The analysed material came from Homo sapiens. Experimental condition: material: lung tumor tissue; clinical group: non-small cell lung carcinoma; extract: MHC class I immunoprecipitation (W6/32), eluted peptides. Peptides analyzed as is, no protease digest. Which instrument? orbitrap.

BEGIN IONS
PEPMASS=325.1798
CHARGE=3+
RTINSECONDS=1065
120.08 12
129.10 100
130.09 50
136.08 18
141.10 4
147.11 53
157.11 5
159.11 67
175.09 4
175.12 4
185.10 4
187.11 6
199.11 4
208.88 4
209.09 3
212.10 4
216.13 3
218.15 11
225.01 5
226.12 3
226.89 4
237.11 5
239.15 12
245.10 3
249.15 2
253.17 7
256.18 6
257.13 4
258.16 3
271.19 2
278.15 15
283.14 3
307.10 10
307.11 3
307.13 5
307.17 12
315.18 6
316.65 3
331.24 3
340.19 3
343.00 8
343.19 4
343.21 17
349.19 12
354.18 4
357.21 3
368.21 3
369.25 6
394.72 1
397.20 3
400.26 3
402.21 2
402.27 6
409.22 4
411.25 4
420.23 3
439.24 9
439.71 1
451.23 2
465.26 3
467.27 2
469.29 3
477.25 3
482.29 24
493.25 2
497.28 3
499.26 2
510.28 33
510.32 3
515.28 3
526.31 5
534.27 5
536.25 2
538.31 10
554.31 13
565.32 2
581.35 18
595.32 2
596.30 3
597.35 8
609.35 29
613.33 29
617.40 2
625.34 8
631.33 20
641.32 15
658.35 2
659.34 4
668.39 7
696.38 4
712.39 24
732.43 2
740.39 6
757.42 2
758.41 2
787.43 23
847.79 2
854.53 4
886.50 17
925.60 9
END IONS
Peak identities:
| m/z | ion |
|---|---|
| 147.11 | y1 +K |
| 278.15 | y2 +M |
| 349.19 | y3 +A |
| 420.23 | y4 +A |
| 477.25 | y5 +G |
| 534.27 | y6 +G |
| 631.33 | y7 +P |
| 787.43 | y8 +R |
| 886.50 | y9 +V |
| 187.11 | b2 +SV |
| 343.21 | b3 +R |
| 497.28 | b5 +PG |
| 249.15 | b5^2 |
| 554.31 | b6 +G |
| 625.34 | b7 +A |
| 696.38 | b8 +A |
| 129.10 | y1-H2O |
| 130.09 | y1-NH3 |
| 159.11 | a2 |
| 469.29 | a5 |
| 526.31 | a6 |
| 597.35 | a7 |
| 668.39 | a8 |
| 212.10 | int. PGG |
| 257.13 | int. GGAA |
| 283.14 | int. PGGA |
| 354.18 | int. PGGAA |
| 368.21 | int. RPGG |
Call: SVRPGGAAMK
Certainty: secure
Formula: C40H72N14O12S
Mass error: +0.1 ppm
Protein's organism: Homo sapiens
Order not fixed by the main ion series: none